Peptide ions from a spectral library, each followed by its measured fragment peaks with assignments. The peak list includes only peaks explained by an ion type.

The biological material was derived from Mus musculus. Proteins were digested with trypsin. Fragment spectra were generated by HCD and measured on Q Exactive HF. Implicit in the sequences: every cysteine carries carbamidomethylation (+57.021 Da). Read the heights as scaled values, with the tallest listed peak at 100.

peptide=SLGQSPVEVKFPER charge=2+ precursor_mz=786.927
(101.071 | 15) = imm. Q
(171.113 | 14) = int LG
(173.128 | 56) = a(2)
(175.119 | 34) = y(1)
(186.087 | 16) = int GQ
(201.123 | 42) = b(2)
(273.119 | 16) = int GQS
(401.214 | 48) = y(3)
(473.239 | 13) = b(5)
(548.283 | 37) = y(4)
(550.809 | 29) = y(9)++
(594.323 | 24) = y(10)++
(676.379 | 28) = y(5)
(686.863 | 29) = y(12)++
(775.448 | 24) = y(6)
(904.489 | 24) = y(7)
(1100.609 | 100) = y(9)
(1187.644 | 44) = y(10)
Estimated confidence: 99%